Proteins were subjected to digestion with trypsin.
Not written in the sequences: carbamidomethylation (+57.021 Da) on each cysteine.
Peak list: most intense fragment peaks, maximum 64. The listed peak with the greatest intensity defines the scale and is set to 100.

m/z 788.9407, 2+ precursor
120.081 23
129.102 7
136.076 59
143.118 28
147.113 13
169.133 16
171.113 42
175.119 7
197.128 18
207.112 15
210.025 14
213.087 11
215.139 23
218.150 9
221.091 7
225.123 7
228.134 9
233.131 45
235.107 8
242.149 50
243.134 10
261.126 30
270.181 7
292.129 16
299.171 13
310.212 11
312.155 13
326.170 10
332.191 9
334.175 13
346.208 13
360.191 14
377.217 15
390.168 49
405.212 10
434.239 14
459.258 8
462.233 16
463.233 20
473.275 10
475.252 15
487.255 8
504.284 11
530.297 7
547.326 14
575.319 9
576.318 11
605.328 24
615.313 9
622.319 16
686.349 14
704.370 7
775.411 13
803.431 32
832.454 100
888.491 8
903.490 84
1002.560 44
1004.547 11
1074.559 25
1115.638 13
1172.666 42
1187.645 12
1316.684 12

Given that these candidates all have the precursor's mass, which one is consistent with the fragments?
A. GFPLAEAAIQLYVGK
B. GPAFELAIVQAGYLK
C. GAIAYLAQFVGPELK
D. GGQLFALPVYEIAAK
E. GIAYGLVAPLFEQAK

GIAYGLVAPLFEQAK (E).

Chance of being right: 99%
Matched peaks:
- 120.081: imm. F
- 129.102: y1-H2O
- 136.076: imm. Y
- 143.118: a2
- 147.113: y1
- 171.113: b2
- 207.112: AY-CO internal
- 218.150: y2
- 221.091: YG internal
- 235.107: AY internal
- 242.149: b3
- 270.181: GLV internal
- 292.129: AYG internal
- 334.175: YGL internal
- 346.208: y3
- 377.217: a4
- 405.212: b4
- 434.239: a5
- 462.233: b5
- 475.252: y4
- 487.255: PLFE internal
- 547.326: a6
- 575.319: b6
- 615.313: PLFEQ internal
- 622.319: y5
- 686.349: PLFEQA internal
- 832.454: y7
- 903.490: y8
- 1002.560: y9
- 1115.638: y10
- 1172.666: y11